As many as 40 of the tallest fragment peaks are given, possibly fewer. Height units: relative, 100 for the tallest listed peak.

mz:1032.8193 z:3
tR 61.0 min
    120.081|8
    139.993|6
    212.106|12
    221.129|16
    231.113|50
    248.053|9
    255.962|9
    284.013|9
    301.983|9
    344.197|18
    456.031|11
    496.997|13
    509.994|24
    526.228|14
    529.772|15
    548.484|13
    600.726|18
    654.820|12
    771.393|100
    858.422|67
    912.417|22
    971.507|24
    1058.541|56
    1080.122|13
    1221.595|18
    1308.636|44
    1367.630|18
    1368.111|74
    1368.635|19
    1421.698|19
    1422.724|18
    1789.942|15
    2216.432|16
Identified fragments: 771.39 -> y6, 858.42 -> y7, 971.51 -> y8, 1058.54 -> y9, 529.77 -> y9 2+, 1221.60 -> y10, 1308.64 -> y11, 654.82 -> y11 2+, 1421.70 -> y12, 1367.63 -> y25 2+, 231.11 -> b2-H2O, 344.20 -> b3-H2O, 221.13 -> a2, 526.23 -> internal PNAQD, 120.08 -> Imm-F
Suggested sequence: FTLPNAQDDDEGSNGILSYSLSPSQHFR picked at isotope +1
Match probability: 75%
Competing matches: FTLPNAQDDDEGSN[+0.9840]GILSYSLSPSQHFR (10%); other (15%)
The extra dalton could be deamidation or an isotope peak.
Species: Homo sapiens
Observed mass: 3095.436 Da (M+1 peak)

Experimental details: Sample source (organism): Homo sapiens. Peptides were produced with trypsin as the protease. The experiment used HCD for fragmentation.